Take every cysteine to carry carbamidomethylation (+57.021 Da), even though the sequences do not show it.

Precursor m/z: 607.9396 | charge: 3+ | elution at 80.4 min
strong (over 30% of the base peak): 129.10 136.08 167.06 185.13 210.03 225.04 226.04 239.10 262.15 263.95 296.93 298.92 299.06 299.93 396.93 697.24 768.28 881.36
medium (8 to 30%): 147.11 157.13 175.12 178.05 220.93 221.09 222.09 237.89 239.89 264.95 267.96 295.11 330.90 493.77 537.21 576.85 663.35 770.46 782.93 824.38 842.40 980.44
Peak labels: 175.12 [y1 +R] | 262.15 [y2 +S] | 537.21 [y4 +CD] | 697.24 [y5 +C] | 768.28 [y6 +A] | 881.36 [y7 +I] | 980.44 [y8 +V] | 842.40 [b8] | 824.38 [b8-H2O]
Likeliest peptide: EGQSPETLVIACCDSR 90%
Molecular formula: C72H120N22O29S2; Share of listed intensity explained: 26%; Cleavages seen: 7 of 15; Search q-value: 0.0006

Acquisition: The sample was digested using trypsin. Measured on Q Exactive.